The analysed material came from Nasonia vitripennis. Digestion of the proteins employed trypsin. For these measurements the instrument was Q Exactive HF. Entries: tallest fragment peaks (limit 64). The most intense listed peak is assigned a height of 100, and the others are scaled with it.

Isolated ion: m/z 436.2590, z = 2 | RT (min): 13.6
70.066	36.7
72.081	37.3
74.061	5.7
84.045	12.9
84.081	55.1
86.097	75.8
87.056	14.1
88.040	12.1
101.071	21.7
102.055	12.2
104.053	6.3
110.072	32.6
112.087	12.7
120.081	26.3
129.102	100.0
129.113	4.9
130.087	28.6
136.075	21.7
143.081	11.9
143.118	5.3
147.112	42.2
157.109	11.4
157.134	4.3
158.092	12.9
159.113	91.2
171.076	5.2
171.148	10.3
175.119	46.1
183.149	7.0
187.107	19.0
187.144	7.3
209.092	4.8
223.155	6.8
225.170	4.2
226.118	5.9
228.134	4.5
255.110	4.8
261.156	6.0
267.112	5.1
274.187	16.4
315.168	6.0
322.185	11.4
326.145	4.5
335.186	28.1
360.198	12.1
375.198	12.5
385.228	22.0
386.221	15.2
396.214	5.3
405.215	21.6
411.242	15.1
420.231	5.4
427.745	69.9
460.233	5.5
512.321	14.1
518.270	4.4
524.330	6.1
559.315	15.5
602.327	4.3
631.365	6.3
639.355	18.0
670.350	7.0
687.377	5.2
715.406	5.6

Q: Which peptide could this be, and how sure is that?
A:
1. RLIEANR (prob. 0.90)

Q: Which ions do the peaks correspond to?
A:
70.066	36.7 [unknown]
72.081	37.3 [unknown]
74.061	5.7 [unknown]
84.045	12.9 [imm. E-H2O]
84.081	55.1 [unknown]
86.097	75.8 [imm. L/I]
87.056	14.1 [imm. N]
88.040	12.1 [unknown]
101.071	21.7 [unknown]
102.055	12.2 [imm. E]
104.053	6.3 [unknown]
110.072	32.6 [unknown]
112.087	12.7 [imm. R-NH3]
120.081	26.3 [unknown]
129.102	100.0 [unknown]
129.113	4.9 [a1+]
130.087	28.6 [unknown]
136.075	21.7 [unknown]
143.081	11.9 [unknown]
143.118	5.3 [unknown]
147.112	42.2 [unknown]
157.109	11.4 [y1-H2O+]
157.134	4.3 [unknown]
158.092	12.9 [y1-NH3+]
159.113	91.2 [unknown]
171.076	5.2 [unknown]
171.148	10.3 [unknown]
175.119	46.1 [y1+]
183.149	7.0 [unknown]
187.107	19.0 [unknown]
187.144	7.3 [unknown]
209.092	4.8 [unknown]
223.155	6.8 [unknown]
225.170	4.2 [unknown]
226.118	5.9 [unknown]
228.134	4.5 [unknown]
255.110	4.8 [unknown]
261.156	6.0 [unknown]
267.112	5.1 [unknown]
274.187	16.4 [unknown]
315.168	6.0 [unknown]
322.185	11.4 [unknown]
326.145	4.5 [unknown]
335.186	28.1 [unknown]
360.198	12.1 [y3+]
375.198	12.5 [unknown]
385.228	22.0 [unknown]
386.221	15.2 [unknown]
396.214	5.3 [unknown]
405.215	21.6 [unknown]
411.242	15.1 [unknown]
420.231	5.4 [unknown]
427.745	69.9 [prec-NH3++]
460.233	5.5 [unknown]
512.321	14.1 [b4+]
518.270	4.4 [unknown]
524.330	6.1 [unknown]
559.315	15.5 [unknown]
602.327	4.3 [y5+]
631.365	6.3 [unknown]
639.355	18.0 [unknown]
670.350	7.0 [unknown]
687.377	5.2 [unknown]
715.406	5.6 [y6+]

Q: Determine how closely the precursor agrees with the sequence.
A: The m/z calculates to 436.2591, so the error is -0.1 ppm.

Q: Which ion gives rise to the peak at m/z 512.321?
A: The m/z 512.321 peak is b4+, meaning the first 4 residues (RLIE), charge 1+.